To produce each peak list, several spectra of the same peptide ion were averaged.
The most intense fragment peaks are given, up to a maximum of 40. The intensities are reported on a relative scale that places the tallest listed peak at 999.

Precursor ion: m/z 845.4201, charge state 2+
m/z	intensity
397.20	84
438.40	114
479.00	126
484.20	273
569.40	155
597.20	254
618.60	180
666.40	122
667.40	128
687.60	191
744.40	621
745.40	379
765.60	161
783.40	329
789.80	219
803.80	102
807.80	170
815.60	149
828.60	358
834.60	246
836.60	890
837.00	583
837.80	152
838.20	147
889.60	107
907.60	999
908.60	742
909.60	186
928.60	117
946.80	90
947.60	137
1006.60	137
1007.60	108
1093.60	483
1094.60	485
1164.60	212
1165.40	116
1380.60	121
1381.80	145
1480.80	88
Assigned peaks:
  744.40 y6
  907.60 y7 +Y
  1006.60 y8 +V
  1093.60 y9 +S
  1164.60 y10 +A
  1380.60 y12 +SE
  397.20 b4
  597.20 b6 +EA
  783.40 b8 +SV
  666.40 b7-H2O
  765.60 b8-H2O
  928.60 b9-H2O
  569.40 a6
  836.60 p-H2O²⁺
  745.40 y6 13C
  908.60 y7 13C
  1007.60 y8 13C
  1165.40 y10 13C
Interpretation: LPVSEASVYPEVEDR - high
Modified residues: none
Share of listed intensity explained: 58%
Order not shown by the fragments: L1-V3, P10-R15

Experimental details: The origin of the sample is Danio rerio. Peptide fragmentation: CID. MS2 resolution: low (0.5 m/z tolerance).